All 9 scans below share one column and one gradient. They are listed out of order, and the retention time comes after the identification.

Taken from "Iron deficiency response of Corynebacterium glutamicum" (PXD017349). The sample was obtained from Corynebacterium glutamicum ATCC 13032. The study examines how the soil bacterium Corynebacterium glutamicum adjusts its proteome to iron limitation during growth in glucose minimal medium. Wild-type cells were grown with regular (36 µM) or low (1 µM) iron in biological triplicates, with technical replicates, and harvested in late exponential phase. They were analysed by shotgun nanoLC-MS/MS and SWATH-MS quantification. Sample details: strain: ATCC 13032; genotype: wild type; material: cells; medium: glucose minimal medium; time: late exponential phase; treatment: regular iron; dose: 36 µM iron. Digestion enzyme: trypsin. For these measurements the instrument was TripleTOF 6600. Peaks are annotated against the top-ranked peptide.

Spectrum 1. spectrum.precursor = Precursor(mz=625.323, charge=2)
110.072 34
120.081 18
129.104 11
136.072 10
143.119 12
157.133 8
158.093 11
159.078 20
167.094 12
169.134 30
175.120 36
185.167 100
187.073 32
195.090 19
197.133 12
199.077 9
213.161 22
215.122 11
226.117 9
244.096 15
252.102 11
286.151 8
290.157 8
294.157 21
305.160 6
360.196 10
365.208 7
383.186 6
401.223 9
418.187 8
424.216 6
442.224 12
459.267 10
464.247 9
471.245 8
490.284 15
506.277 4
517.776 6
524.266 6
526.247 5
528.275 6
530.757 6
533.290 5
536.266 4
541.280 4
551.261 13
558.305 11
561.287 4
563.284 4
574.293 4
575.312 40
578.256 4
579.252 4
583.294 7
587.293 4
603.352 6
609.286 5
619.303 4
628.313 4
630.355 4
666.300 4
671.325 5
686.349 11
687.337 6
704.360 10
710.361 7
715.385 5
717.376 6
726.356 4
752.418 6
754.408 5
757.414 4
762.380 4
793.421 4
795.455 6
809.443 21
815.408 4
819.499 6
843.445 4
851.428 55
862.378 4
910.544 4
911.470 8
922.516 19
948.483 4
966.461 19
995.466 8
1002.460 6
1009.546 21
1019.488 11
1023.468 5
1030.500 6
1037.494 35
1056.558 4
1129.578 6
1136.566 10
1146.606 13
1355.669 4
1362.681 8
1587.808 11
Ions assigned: 185.167 [a_2], 851.428 [y_7], 575.312 [y_5], 175.120 [y_1], 1037.494 [y_9], 213.161 [b_2], 966.461 [y_8], 120.081 [F immonium], 1019.488 [y_9-H2O], 158.093 [y_1-NH3], 686.349 [y_6-H2O], 704.360 [y_6], 1136.566 [y_10], 286.151 [y_2-H2O], 687.337 [y_6-NH3], 815.408 [b_8-H2O], 762.380 [b_7]
Possible peptides:
  IVADFESALER (99%)
Eluted at 62.4 min

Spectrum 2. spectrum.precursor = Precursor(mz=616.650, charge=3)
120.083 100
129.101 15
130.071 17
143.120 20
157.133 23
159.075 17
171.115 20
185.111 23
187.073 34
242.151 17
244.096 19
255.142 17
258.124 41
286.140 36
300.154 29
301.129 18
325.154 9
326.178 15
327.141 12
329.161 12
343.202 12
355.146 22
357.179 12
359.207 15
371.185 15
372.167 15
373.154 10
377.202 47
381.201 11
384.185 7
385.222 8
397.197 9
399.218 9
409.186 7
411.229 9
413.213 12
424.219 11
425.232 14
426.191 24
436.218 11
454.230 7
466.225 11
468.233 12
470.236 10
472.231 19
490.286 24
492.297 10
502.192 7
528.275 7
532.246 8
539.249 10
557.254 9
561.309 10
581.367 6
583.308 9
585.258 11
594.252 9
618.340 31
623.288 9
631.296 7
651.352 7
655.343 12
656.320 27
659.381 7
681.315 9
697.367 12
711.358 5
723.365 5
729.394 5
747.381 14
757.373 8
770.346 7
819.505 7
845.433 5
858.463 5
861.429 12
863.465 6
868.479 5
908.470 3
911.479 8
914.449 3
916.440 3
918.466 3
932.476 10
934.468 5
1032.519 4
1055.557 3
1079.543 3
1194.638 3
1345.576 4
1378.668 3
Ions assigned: 120.083 [F immonium], 377.202 [y_3], 286.140 [b_3], 618.340 [y_6], 300.154 [int DAL], 656.320 [b_7], 490.286 [y_4], 143.120 [a_2], 171.115 [b_2], 242.151 [int ALG], 129.101 [y_1-H2O], 747.381 [y_7], 861.429 [y_8], 357.179 [b_4], 932.476 [y_9], 1079.543 [y_10], 1378.668 [y_13], 914.449 [y_9-H2O]
Possible peptides:
  VADALGELFANEGALTEK (99%)
Eluted at 79.6 min

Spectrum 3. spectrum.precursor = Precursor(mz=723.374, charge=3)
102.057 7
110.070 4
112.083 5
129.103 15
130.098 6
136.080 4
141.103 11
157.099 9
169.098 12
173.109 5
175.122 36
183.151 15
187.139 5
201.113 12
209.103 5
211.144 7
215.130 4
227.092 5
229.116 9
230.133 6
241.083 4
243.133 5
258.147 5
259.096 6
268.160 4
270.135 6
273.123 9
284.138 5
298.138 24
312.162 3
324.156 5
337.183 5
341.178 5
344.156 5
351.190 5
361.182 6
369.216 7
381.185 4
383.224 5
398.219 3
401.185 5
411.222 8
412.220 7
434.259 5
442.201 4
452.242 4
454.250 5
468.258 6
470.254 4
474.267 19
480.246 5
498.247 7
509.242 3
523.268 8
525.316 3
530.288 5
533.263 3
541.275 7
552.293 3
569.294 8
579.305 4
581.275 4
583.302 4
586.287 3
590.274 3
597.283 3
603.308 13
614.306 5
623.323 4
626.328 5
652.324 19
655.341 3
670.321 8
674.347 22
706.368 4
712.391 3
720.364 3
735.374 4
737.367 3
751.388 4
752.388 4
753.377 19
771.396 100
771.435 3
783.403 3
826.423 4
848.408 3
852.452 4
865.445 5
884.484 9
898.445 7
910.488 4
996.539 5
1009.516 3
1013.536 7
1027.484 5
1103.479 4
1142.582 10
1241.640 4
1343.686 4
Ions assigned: 771.396 [y_7], 175.122 [y_1], 298.138 [int PAE], 674.347 [y_6], 753.377 [y_7-H2O], 474.267 [y_4], 129.103 [a_2], 183.151 [int PI-CO], 603.308 [y_5], 169.098 [int PA], 141.103 [int PA-CO], 1142.582 [y_10], 884.484 [y_8], 273.123 [y_2-NH3], 229.116 [int VE], 157.099 [b_2], 569.294 [int PIGTEA], 411.222 [int EIPA], 1013.536 [y_9], 369.216 [int TPIG], 211.144 [int PI], 898.445 [y_17-H2O²⁺], 361.182 [y_3], 337.183 [b_4-H2O], 344.156 [y_3-NH3], 243.133 [int EI], 258.147 [b_3], 1241.640 [y_11], 826.423 [b_9], 586.287 [y_5-NH3]
Possible peptides:
  GVTPIGTEATVEEIPAELADR (99%)
Eluted at 76.4 min

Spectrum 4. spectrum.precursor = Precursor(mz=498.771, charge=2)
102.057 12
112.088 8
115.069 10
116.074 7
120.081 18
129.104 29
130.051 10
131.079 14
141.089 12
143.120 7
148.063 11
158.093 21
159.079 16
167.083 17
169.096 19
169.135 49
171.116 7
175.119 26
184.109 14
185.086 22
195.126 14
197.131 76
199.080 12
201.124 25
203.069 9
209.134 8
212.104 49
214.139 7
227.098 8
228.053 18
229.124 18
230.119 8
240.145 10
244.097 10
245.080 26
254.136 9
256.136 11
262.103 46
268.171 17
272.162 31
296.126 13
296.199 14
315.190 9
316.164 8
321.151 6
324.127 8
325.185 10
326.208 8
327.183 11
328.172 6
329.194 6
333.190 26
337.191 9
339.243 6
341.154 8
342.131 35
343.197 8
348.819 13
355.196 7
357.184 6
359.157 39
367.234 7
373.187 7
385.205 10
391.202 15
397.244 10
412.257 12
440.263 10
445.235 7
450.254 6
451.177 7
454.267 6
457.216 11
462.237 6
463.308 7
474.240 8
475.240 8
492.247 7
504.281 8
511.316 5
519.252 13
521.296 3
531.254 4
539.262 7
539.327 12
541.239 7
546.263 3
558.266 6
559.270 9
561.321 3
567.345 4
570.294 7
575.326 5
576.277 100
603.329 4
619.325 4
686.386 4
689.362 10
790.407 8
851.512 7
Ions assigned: 262.103 [y_2], 359.157 [y_3], 342.131 [y_3-NH3], 272.162 [b_3], 245.080 [y_2-NH3], 159.079 [b_2], 131.079 [a_2], 102.057 [E immonium], 539.327 [b_6], 148.063 [y_1], 130.051 [y_1-H2O], 244.097 [y_2-H2O], 325.185 [b_4-H2O], 343.197 [b_4], 341.154 [y_3-H2O]
Possible peptides:
  TGIAPVVPNE (99%)
Further peaks fit a co-eluting peptide: FKDIVTTIGGESAR [z=3] - 175.119 [y_1], 333.190 [y_3], 391.202 [b_3], 462.237 [y_4], 504.281 [b_4], 576.277 [y_6], 689.362 [y_7], 790.407 [y_8]
Eluted at 48.1 min

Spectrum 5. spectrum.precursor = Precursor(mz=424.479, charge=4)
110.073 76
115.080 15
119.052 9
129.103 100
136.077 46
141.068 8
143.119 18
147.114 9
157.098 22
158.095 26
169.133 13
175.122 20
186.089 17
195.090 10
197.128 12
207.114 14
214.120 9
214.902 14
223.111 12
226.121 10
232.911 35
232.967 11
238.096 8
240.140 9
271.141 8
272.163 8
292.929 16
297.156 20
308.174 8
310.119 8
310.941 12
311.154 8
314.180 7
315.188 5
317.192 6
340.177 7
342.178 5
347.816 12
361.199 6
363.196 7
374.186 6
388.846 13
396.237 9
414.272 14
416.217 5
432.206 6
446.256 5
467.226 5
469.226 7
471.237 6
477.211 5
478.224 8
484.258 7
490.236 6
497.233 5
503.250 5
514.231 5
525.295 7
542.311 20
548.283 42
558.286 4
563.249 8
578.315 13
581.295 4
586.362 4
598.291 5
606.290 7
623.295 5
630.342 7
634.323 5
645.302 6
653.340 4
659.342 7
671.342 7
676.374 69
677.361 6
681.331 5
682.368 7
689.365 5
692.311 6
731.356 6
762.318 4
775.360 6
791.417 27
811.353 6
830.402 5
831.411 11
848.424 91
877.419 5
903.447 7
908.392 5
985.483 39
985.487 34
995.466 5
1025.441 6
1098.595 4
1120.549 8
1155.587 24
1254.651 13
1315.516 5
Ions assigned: 129.103 [a_2], 848.424 [y_8], 110.073 [H immonium], 676.374 [y_6], 548.283 [y_5], 985.483 [y_9], 158.095 [y_1-NH3], 1155.587 [y_11], 157.098 [b_2], 175.122 [y_1], 186.089 [int NA], 1254.651 [y_12], 831.411 [y_8-NH3], 214.120 [int VN], 271.141 [int GVN], 308.174 [int GIH], 363.196 [y_3], 659.342 [y_6-NH3], 830.402 [y_8-H2O], 342.178 [int GVNA]
Possible peptides:
  VGVNAVGIHGDKGQSTR (99%)
Eluted at 19.0 min

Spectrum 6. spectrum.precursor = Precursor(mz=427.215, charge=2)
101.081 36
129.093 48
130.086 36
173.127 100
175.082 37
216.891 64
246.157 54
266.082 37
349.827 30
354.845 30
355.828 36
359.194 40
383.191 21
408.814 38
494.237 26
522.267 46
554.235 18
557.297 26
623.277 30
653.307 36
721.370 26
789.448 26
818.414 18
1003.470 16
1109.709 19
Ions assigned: 173.127 [a_2], 246.157 [y_2], 522.267 [y_4], 653.307 [y_5]
Possible peptides:
  TVMFEAR (95%)
Eluted at 30.9 min

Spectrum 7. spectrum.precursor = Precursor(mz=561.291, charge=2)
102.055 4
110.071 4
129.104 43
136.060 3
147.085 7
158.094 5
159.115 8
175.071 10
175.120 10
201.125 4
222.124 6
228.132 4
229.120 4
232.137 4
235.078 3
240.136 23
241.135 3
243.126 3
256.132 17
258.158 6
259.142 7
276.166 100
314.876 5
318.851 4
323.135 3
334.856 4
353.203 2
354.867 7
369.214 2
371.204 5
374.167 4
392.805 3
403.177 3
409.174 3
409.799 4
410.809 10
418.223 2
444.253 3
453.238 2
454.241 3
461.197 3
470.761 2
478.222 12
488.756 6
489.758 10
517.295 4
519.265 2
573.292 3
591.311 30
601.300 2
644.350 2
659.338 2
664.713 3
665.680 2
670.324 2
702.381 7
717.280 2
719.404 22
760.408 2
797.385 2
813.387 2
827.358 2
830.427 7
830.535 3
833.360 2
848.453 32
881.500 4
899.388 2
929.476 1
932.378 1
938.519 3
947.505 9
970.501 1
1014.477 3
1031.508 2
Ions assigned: 276.166 [y_2], 848.453 [y_7], 591.311 [y_5], 719.404 [y_6], 256.132 [b_3-H2O], 478.222 [y_4], 175.120 [y_1], 175.071 [b_2], 947.505 [y_8], 259.142 [y_2-NH3], 702.381 [y_6-NH3], 830.427 [y_7-H2O], 258.158 [y_2-H2O], 158.094 [y_1-NH3], 374.167 [y_3-NH3], 102.055 [E immonium], 229.120 [int VE], 403.177 [b_4], 461.197 [y_4-NH3], 573.292 [y_5-H2O], 644.350 [b_6]
Possible peptides:
  SSVEKLSDTR (99%)
Eluted at 13.7 min

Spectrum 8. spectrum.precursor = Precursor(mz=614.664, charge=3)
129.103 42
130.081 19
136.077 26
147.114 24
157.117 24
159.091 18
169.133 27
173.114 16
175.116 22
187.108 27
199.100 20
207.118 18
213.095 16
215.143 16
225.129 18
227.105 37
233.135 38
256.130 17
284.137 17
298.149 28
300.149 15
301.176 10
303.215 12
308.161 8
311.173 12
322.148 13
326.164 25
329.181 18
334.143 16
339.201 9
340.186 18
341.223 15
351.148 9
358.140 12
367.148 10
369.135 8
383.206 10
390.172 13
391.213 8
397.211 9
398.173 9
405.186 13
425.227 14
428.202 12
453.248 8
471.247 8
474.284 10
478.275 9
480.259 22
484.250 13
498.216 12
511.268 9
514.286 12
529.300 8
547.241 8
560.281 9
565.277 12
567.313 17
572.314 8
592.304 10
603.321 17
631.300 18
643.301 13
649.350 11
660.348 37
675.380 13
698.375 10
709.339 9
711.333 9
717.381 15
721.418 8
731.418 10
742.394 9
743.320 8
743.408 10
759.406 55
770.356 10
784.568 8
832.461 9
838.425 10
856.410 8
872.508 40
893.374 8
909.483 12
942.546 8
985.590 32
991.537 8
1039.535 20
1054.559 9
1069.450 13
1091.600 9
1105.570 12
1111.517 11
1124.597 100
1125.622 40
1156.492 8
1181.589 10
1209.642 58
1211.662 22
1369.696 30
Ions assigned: 759.406 [y_6], 872.508 [y_7], 233.135 [a_2], 660.348 [y_5], 985.590 [y_8], 175.116 [y_1], 1211.662 [y_10], 631.300 [b_6], 567.313 [b_6-CH4SO], 603.321 [a_6], 390.172 [b_3], 303.215 [y_2], 560.281 [b_5], 742.394 [y_6-NH3]
Possible peptides:
  M(ox)IELGAPEIIVNNEKR (99%)
Eluted at 62.7 min

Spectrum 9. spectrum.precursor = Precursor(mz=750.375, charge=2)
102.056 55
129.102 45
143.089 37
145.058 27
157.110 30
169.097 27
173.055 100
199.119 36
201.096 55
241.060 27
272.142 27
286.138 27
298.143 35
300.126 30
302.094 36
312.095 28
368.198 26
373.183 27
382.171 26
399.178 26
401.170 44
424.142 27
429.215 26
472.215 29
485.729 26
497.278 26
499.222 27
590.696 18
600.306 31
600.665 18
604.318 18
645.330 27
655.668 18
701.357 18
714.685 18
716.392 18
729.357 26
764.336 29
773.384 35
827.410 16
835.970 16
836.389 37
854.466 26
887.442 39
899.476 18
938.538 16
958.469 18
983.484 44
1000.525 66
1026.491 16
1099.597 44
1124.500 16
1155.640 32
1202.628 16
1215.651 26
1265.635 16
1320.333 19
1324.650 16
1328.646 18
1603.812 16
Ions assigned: 173.055 [b_2], 1000.525 [y_10], 102.056 [E immonium], 1099.597 [y_11], 401.170 [b_4], 983.484 [y_10-NH3], 887.442 [y_9], 302.094 [b_3], 773.384 [y_8], 157.110 [y_1-H2O], 145.058 [a_2], 645.330 [y_6]
Possible peptides:
  GDEVVLNGAGLGENR (99%)
Eluted at 45.8 min